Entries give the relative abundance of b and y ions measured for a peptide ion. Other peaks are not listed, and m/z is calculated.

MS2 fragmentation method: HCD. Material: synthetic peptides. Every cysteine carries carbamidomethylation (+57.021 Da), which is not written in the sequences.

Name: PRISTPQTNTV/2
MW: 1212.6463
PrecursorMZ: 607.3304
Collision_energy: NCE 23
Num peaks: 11
219.134 20 y2+
333.177 5 y3+
434.225 5 y4+
441.246 10 b8++
498.267 30 b9++
548.791 100 b10++
555.325 50 b5+
659.336 35 y6+
780.436 35 b7+
881.484 20 b8+
995.527 35 b9+

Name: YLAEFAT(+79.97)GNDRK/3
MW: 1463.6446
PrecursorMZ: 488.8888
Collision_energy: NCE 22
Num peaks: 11
147.113 1 y1+
277.155 24 b2+
295.156 2 y5++
303.214 2 y2+
348.192 2 b3+
477.234 1 b4+
494.716 6 y8++
559.237 6 y9++
589.305 5 y5+
594.756 100 y10++
651.298 16 y11++

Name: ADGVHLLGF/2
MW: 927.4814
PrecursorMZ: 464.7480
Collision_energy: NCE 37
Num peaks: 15
166.086 100 y1+
187.071 21 b2+
223.108 44 y2+
240.614 1 b5++
244.093 7 b3+
297.156 4 b6++
336.192 1 y3+
343.161 2 b4+
480.220 43 b5+
586.335 8 y5+
593.304 30 b6+
706.388 5 b7+
742.425 3 y7+
763.410 3 b8+
857.452 2 y8+

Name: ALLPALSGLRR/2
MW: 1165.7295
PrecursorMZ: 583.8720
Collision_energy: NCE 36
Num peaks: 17
175.119 23 y1+
185.128 42 b2+
298.213 5 b3+
351.224 3 y6++
386.743 3 y7++
395.265 1 b4+
435.269 100 y8++
466.302 2 b5+
491.811 25 y9++
501.326 2 y4+
548.353 5 y10++
588.358 9 y5+
701.442 5 y6+
772.479 7 y7+
869.532 41 y8+
982.616 4 y9+
992.625 4 b10+

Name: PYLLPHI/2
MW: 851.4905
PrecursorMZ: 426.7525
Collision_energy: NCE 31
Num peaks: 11
132.102 3 y1+
261.123 20 b2+
269.161 33 y2+
361.205 4 b6++
366.214 100 y3+
374.207 15 b3+
479.298 8 y4+
487.292 8 b4+
584.344 7 b5+
592.382 7 y5+
755.445 11 y6+

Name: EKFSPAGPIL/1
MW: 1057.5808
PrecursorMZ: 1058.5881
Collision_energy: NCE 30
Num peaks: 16
245.186 1 y2+
258.145 6 b2+
342.239 18 y3+
399.260 17 y4+
405.213 7 b3+
470.297 3 y5+
492.245 8 b4+
567.350 100 y6+
589.298 3 b5+
654.382 25 y7+
660.335 11 b6+
717.357 14 b7+
801.451 3 y8+
814.409 2 b8+
927.493 15 b9+
929.545 3 y9+

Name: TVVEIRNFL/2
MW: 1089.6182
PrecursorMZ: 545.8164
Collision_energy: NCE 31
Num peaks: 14
132.102 2 y1+
201.123 43 b2+
279.170 1 y2+
300.192 4 b3+
429.234 2 b4+
445.758 1 y7++
549.314 8 y4+
662.398 33 y5+
698.420 1 b6+
791.441 39 y6+
812.462 3 b7+
890.509 100 y7+
959.531 1 b8+
989.578 2 y8+

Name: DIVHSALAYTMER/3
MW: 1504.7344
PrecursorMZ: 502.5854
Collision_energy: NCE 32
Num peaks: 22
175.119 24 y1+
229.118 8 b2+
268.628 5 y4++
304.162 16 y2+
312.161 2 b6++
350.160 5 y5++
368.703 2 b7++
404.222 1 b8++
435.202 50 y3+
465.246 15 b4+
536.250 100 y4+
552.278 15 b5+
589.785 2 y10++
623.315 42 b6+
699.313 49 y5+
736.399 39 b7+
770.350 19 y6+
807.436 29 b8+
883.434 2 y7+
954.471 1 y8+
970.499 2 b9+
1041.503 4 y9+

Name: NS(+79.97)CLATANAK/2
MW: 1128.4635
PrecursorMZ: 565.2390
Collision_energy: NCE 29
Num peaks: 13
147.113 10 y1+
218.150 8 y2+
282.049 7 b2+
332.193 11 y3+
344.703 1 y7++
403.230 16 y4+
424.718 3 y8++
442.079 5 b3+
504.278 45 y5+
555.163 2 b4+
575.315 100 y6+
688.399 44 y7+
848.429 13 y8+